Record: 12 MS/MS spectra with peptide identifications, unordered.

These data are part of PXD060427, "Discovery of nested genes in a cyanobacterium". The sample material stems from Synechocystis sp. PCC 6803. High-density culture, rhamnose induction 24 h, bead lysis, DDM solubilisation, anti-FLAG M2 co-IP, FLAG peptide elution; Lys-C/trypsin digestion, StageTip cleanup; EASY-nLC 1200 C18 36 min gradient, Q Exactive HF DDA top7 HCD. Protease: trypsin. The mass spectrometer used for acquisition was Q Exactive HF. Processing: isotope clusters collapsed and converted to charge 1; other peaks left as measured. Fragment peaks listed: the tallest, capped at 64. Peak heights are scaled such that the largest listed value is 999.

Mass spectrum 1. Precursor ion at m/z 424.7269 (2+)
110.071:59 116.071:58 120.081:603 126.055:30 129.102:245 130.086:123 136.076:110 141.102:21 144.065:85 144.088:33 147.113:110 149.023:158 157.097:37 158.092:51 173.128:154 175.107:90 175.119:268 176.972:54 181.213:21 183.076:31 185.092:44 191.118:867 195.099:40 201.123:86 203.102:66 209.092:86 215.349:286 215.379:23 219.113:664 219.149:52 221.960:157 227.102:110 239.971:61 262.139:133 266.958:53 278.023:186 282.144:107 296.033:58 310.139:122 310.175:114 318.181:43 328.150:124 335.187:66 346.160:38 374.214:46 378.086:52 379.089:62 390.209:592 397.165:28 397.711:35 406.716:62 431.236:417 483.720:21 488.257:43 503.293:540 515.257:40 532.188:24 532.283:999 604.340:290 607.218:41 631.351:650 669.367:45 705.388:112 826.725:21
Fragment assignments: 175.119: y1; 390.209: y3; 503.293: y4; 604.340: y5; 705.388: y6; 144.065: b1; 346.160: b3; 158.092: y1-NH3; 227.102: b2-H2O; 328.150: b3-H2O; 116.071: a1
Candidates:
- [Acetyl]-TTTISQR	99%
Calculated monoisotopic mass: 847.4399 Da
Matched intensity: 23%
Protein's organism: Synechocystis sp.
Neutral mass: 847.439 Da

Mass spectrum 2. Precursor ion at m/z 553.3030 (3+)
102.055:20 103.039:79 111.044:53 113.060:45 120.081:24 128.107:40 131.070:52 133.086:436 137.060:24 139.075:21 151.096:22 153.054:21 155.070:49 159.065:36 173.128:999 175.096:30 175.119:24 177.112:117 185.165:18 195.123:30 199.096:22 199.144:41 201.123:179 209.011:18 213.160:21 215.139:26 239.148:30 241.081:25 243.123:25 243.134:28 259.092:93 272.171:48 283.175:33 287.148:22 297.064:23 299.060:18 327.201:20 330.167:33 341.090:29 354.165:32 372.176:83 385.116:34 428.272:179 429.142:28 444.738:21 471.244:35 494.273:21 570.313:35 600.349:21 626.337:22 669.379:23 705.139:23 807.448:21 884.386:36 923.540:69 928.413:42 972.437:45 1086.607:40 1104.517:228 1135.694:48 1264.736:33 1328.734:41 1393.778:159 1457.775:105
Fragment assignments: 175.119: y1; 272.171: y2; 428.272: y3; 444.738: y7²⁺; 494.273: y8²⁺; 1086.607: y9; 600.349: y10²⁺; 1328.734: y11; 1457.775: y12; 201.123: b2; 330.167: b3; 626.337: y5-CH4SO; 923.540: y8-CH4SO; 1135.694: y10-CH4SO; 1264.736: y11-CH4SO; 1393.778: y12-CH4SO; 173.128: a2; 354.165: internal IEE-H2O; 372.176: internal IEE; 471.244: internal EELV; 102.055: imm(E)
Candidates:
- SIEELVVVVM[Oxidation]DRPR	99%
Calculated monoisotopic mass: 1656.8869 Da
Matched intensity: 51%
Protein's organism: Synechocystis sp.
Neutral mass: 1656.887 Da

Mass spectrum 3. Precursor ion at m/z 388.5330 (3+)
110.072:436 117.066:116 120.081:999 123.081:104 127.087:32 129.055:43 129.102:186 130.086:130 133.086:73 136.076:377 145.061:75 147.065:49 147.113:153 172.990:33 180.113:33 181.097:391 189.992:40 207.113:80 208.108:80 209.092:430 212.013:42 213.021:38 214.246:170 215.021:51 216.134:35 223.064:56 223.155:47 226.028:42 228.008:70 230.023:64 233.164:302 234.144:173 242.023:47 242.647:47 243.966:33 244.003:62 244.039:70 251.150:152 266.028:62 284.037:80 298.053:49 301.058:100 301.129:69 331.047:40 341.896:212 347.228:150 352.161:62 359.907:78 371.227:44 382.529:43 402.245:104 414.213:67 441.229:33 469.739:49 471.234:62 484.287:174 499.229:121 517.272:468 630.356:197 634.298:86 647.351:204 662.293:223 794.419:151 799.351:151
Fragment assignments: 147.113: y1; 234.144: y2; 347.228: y3; 484.287: y4; 242.647: y4²⁺; 647.351: y5; 794.419: y6; 441.229: y7²⁺; 469.739: y8²⁺; 129.102: y1-H2O; 130.086: y1-NH3; 216.134: y2-H2O; 208.108: b2-H2O; 209.092: b2-NH3; 352.161: b4-H2O; 499.229: b5-H2O; 662.293: b6-H2O; 799.351: b7-H2O; 382.529: p-H2O³⁺; 117.066: internal GS-CO; 145.061: internal GS; 223.155: internal HL-CO; 251.150: internal HL; 301.129: internal YH; 414.213: internal YHL; 110.072: imm(H); 120.081: imm(F); 136.076: imm(Y)
Candidates:
- QPGSFYHLSK	99%
Calculated monoisotopic mass: 1162.5771 Da
Matched intensity: 58%
Protein's organism: Synechocystis sp.
Neutral mass: 1162.577 Da

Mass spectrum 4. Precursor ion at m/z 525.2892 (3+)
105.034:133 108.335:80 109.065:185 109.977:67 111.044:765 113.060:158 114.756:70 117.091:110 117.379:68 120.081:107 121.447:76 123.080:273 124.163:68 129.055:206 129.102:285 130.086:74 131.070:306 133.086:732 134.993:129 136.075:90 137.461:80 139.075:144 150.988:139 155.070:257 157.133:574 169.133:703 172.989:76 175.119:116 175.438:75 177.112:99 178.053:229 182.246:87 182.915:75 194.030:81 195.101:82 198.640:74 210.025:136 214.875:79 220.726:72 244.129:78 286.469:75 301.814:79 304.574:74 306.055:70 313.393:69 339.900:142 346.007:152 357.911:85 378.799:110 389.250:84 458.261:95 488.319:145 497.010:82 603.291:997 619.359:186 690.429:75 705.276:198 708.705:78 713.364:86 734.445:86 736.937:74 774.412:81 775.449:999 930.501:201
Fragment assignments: 175.119: y1; 389.250: y3; 488.319: y4; 619.359: y5; 775.449: y7; 603.291: b5
Candidates:
- IREGM[Oxidation]PVGVMVTLR	90%
Calculated monoisotopic mass: 1572.8480 Da
Matched intensity: 22%
Protein's organism: Synechocystis sp.
Neutral mass: 1572.846 Da

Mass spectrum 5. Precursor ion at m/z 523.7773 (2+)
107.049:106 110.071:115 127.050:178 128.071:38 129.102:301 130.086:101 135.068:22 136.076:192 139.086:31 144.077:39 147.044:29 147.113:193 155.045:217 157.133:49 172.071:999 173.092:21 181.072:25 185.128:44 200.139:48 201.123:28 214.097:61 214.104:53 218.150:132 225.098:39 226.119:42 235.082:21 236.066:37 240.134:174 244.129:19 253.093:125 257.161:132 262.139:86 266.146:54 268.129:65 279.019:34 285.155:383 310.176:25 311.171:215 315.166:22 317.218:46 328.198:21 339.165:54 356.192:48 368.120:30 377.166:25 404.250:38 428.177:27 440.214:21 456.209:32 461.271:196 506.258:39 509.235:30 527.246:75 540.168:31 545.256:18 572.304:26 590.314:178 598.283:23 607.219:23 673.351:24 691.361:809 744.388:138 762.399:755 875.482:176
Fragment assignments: 147.113: y1; 218.150: y2; 317.218: y3; 404.250: y4; 461.271: y5; 590.314: y6; 691.361: y7; 762.399: y8; 875.482: y9; 172.071: b2; 285.155: b3; 356.192: b4; 129.102: y1-H2O; 130.086: y1-NH3; 200.139: y2-H2O; 201.123: y2-NH3; 572.304: y6-H2O; 673.351: y7-H2O; 744.388: y8-H2O; 155.045: b2-NH3; 268.129: b3-NH3; 339.165: b4-NH3; 440.214: b5-NH3; 144.077: a2; 257.161: a3; 328.198: a4; 157.133: internal LA-CO; 173.092: internal AT; 185.128: internal LA; 226.119: internal GSV-H2O; 244.129: internal GSV; 315.166: internal GSVA
Candidates:
- GNLATEGSVAK	99%
Calculated monoisotopic mass: 1045.5404 Da
Matched intensity: 73%
Protein's organism: Synechocystis sp.
Neutral mass: 1045.540 Da

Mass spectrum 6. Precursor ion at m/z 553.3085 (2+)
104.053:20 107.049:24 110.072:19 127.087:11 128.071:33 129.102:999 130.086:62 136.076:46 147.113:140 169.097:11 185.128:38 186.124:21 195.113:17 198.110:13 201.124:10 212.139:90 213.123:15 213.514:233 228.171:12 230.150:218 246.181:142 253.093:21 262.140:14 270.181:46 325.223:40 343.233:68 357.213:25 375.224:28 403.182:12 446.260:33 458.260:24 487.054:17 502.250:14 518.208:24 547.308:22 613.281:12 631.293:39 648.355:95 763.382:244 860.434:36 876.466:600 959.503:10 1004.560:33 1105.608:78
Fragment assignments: 147.113: y1; 246.181: y2; 375.224: y3; 446.260: y4; 547.308: y5; 648.355: y6; 763.382: y7; 876.466: y8; 1004.560: y9; 230.150: b2; 343.233: b3; 458.260: b4; 860.434: b8; 959.503: b9; 129.102: y1-H2O; 130.086: y1-NH3; 228.171: y2-H2O; 357.213: y3-H2O; 212.139: b2-H2O; 213.123: b2-NH3; 325.223: b3-H2O; 1105.608: p; 403.182: internal TTAE
Candidates:
- TKLDTTAEVK	99%
Calculated monoisotopic mass: 1104.6027 Da
Matched intensity: 82%
Protein's organism: Synechocystis sp.
Neutral mass: 1104.602 Da

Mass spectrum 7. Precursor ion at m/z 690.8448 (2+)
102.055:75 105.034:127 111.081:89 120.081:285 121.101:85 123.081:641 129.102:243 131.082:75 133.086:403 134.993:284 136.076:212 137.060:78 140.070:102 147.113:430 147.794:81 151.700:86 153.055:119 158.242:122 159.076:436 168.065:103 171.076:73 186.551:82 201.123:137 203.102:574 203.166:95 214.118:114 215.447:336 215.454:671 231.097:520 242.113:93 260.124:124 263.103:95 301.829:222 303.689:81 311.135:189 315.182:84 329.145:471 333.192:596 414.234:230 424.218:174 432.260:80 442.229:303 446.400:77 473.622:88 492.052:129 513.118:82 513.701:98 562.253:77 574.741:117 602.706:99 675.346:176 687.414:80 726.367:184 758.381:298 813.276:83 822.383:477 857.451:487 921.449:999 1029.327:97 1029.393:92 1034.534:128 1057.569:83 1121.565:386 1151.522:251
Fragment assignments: 147.113: y1; 333.192: y2; 432.260: y3; 675.346: y6; 822.383: y7; 921.449: y8; 1034.534: y9; 1121.565: y10; 159.076: b2; 260.124: b3; 129.102: y1-H2O; 315.182: y2-H2O; 758.381: y7-CH4SO; 857.451: y8-CH4SO; 1057.569: y10-CH4SO; 242.113: b3-H2O; 329.145: b4-H2O; 442.229: b5-H2O; 131.082: a2
Candidates:
- TGTSIVM[Oxidation]DGAVWK	99%
Calculated monoisotopic mass: 1379.6755 Da
Matched intensity: 43%
Protein's organism: Synechocystis sp.
Neutral mass: 1379.675 Da

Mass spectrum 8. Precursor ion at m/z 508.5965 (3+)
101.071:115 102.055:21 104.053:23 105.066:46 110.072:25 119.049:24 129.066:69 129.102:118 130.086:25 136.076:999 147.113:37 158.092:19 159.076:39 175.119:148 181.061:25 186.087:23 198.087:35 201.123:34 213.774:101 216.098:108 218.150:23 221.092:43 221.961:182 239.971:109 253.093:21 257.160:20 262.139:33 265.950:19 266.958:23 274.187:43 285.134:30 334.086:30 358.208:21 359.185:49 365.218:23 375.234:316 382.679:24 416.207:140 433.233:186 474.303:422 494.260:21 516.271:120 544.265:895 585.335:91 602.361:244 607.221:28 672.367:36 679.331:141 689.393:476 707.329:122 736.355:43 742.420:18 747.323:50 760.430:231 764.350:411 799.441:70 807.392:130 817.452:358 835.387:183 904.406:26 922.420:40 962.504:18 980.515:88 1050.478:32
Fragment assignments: 175.119: y1; 274.187: y2; 375.234: y3; 474.303: y4; 602.361: y5; 689.393: y6; 760.430: y7; 817.452: y8; 980.515: y9; 359.185: b3; 416.207: b4; 544.265: b5; 707.329: b6; 764.350: b7; 382.679: b7²⁺; 835.387: b8; 922.420: b9; 1050.478: b10; 158.092: y1-NH3; 257.160: y2-NH3; 358.208: y3-NH3; 585.335: y5-NH3; 672.367: y6-NH3; 742.420: y7-H2O; 799.441: y8-H2O; 962.504: y9-H2O; 747.323: b7-NH3; 904.406: b9-H2O; 516.271: a5; 679.331: a6; 736.355: a7; 807.392: a8; 129.066: internal AG; 159.076: internal AS; 186.087: internal GQ; 198.087: internal SQ-H2O; 201.123: internal VT; 216.098: internal SQ; 221.092: internal YG; 101.071: imm(Q); 104.053: imm(M); 136.076: imm(Y)
Candidates:
- RMAGQYGASQVTVR	99%
Calculated monoisotopic mass: 1522.7674 Da
Matched intensity: 85%
Protein's organism: Synechocystis sp.
Neutral mass: 1522.768 Da

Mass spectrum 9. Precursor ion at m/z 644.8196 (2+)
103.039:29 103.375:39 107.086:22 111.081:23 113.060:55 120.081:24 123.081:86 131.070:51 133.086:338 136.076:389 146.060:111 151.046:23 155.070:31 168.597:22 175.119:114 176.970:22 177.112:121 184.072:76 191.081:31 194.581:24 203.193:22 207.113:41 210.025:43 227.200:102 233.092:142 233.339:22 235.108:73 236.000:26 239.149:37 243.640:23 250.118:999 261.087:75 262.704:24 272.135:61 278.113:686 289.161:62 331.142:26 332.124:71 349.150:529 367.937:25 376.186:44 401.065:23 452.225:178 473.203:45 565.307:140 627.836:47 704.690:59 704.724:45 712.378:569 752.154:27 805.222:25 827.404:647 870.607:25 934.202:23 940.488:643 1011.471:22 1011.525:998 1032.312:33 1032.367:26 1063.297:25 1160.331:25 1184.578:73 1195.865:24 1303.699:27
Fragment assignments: 175.119: y1; 289.161: y2; 452.225: y3; 565.307: y4; 712.378: y5; 827.404: y6; 940.488: y7; 1011.525: y8; 278.113: b2; 349.150: b3; 272.135: y2-NH3; 261.087: b2-NH3; 331.142: b3-H2O; 332.124: b3-NH3; 250.118: a2; 207.113: internal YA-CO; 235.108: internal YA; 376.186: internal LDF; 120.081: imm(F); 136.076: imm(Y)
Candidates:
- NYALDFLYNR	99%
Calculated monoisotopic mass: 1287.6248 Da
Matched intensity: 75%
Protein's organism: Synechocystis sp.
Neutral mass: 1287.625 Da

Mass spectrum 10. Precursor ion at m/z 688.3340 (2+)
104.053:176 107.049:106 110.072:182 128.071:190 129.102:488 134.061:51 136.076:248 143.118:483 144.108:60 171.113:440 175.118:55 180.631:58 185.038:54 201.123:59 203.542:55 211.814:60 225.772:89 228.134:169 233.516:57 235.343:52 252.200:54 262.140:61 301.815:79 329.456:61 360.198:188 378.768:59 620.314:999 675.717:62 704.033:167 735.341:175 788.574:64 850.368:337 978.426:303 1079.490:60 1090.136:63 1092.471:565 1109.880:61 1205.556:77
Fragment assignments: 175.118: y1; 360.198: y3; 620.314: y5; 735.341: y6; 850.368: y7; 978.426: y8; 1092.471: y9; 1205.556: y10; 171.113: b2; 143.118: a2; 228.134: internal IN; 136.076: imm(Y)
Candidates:
- AVINQDDPYGQR	99%
Calculated monoisotopic mass: 1374.6528 Da
Matched intensity: 62%
Protein's organism: Synechocystis sp.
Neutral mass: 1374.653 Da

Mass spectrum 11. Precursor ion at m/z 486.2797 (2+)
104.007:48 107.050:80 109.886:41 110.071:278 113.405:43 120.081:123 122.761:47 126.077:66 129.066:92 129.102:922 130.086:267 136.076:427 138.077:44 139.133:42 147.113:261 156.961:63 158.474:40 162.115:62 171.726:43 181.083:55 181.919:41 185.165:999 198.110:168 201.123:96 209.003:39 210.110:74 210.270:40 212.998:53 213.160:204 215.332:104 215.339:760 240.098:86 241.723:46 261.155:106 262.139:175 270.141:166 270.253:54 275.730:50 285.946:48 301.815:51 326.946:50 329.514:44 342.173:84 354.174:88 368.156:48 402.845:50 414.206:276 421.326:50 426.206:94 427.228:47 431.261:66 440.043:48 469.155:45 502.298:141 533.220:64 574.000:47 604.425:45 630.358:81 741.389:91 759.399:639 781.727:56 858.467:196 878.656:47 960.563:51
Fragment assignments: 147.113: y1; 261.155: y2; 431.261: y4; 502.298: y5; 630.358: y6; 759.399: y7; 858.467: y8; 213.160: b2; 129.102: y1-H2O; 130.086: y1-NH3; 741.389: y7-H2O; 185.165: a2
Candidates:
- IVEQAGLNK	99%
Calculated monoisotopic mass: 970.5447 Da
Matched intensity: 45%
Protein's organism: Synechocystis sp.
Neutral mass: 970.545 Da

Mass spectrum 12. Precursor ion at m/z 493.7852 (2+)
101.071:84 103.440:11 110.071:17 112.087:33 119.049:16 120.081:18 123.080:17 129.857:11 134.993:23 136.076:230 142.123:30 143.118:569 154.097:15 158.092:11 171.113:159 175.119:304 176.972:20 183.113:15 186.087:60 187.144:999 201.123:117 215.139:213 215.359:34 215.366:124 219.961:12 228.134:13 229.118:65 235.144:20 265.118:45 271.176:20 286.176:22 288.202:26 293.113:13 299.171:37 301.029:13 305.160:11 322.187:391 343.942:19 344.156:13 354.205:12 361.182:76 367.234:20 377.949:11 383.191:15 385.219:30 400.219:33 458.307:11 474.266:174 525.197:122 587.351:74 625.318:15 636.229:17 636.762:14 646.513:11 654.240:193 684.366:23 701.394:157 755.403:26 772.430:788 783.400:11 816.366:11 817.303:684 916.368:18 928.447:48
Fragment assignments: 175.119: y1; 361.182: y3; 474.266: y4; 587.351: y5; 701.394: y6; 772.430: y7; 215.139: b2; 286.176: b3; 400.219: b4; 158.092: y1-NH3; 344.156: y3-NH3; 684.366: y6-NH3; 755.403: y7-NH3; 383.191: b4-NH3; 187.144: a2; 186.087: internal AN; 228.134: internal NI; 299.171: internal IAN; 112.087: imm(R-NH3)
Candidates:
- TIANIIADR	99%
Calculated monoisotopic mass: 985.5556 Da
Matched intensity: 48%
Protein's organism: Synechocystis sp.
Neutral mass: 985.556 Da